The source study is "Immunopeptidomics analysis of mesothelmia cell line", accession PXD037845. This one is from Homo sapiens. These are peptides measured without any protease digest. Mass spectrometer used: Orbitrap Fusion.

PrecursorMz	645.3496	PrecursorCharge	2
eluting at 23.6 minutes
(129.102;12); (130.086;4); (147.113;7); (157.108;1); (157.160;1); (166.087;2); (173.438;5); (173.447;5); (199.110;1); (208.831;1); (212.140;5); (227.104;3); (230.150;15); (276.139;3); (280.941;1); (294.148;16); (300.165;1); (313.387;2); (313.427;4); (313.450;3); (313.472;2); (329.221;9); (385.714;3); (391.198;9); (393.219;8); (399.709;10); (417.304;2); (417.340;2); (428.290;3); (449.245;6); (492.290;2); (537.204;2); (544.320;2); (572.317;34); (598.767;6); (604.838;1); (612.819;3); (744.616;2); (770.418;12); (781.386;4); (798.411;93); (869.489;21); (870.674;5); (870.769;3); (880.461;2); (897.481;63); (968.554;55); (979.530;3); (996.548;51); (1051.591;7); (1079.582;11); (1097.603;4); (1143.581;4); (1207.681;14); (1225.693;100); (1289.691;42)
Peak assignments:
- y1-18, 129.102
- y1-17, 130.086
- y1, 147.113
- internal PE-28, 199.110
- internal PE, 227.104
- y2-64, 230.150
- y2-18, 276.139
- y2, 294.148
- y3-64, 329.221
- b7-17^2, 391.198
- y3, 393.219
- b7^2, 399.709
- y4-64, 428.290
- b8^2, 449.245
- y4, 492.290
- a5, 544.320
- b5, 572.317
- a7, 770.418
- b7-17, 781.386
- b7, 798.411
- a8, 869.489
- b8-17, 880.461
- b8, 897.481
- a9, 968.554
- b9-17, 979.530
- b9, 996.548
- b10-64, 1079.582
- b10, 1143.581
- p, 1289.691
ID: RTISNPEVVM[Oxidation]K
Probability correct: 99%
Elemental formula: C54H96N16O18S
Calculated monoisotopic mass: 1288.6809 Da
Precursor mass error: +2.9 ppm
Intensity explained: 73%
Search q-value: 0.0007